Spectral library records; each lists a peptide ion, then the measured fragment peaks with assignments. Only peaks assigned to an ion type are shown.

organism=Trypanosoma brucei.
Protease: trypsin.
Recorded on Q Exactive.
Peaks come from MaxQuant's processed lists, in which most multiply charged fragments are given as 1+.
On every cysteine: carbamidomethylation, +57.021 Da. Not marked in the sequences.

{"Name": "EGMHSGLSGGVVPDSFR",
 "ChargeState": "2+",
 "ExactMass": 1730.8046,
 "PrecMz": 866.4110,
 "Mz": [102.055, 110.072, 120.081, 171.149, 175.119, 187.071, 199.145, 225.099, 409.219, 427.176, 437.160, 455.170, 524.190, 542.202, 581.215, 599.229, 604.277, 621.299, 694.296, 698.852, 707.860, 712.309, 720.364, 799.341, 876.453, 933.478, 1012.450, 1020.514, 1093.499, 1111.511, 1133.590, 1190.619, 1277.653],
 "h": [192, 758, 147, 948, 278, 137, 371, 91, 594, 144, 117, 280, 66, 130, 203, 66, 70, 1000, 161, 222, 409, 156, 224, 46, 62, 490, 135, 961, 125, 168, 57, 844, 619],
 "assignment": ["a1", "imm. H", "imm. F", "int(VV-CO)", "y1", "b2", "int(VV)", "int(HS)", "y3", "a4", "b4-H2O", "b4", "b5-H2O", "b5", "b6-H2O", "b6", "y5-NH3", "y5", "b7-H2O", "y14-H2O++", "y14++", "b7", "y6", "b8", "y8", "y9", "b11", "y10", "b12-H2O", "b12", "y11", "y12", "y13"]}
How sure: confident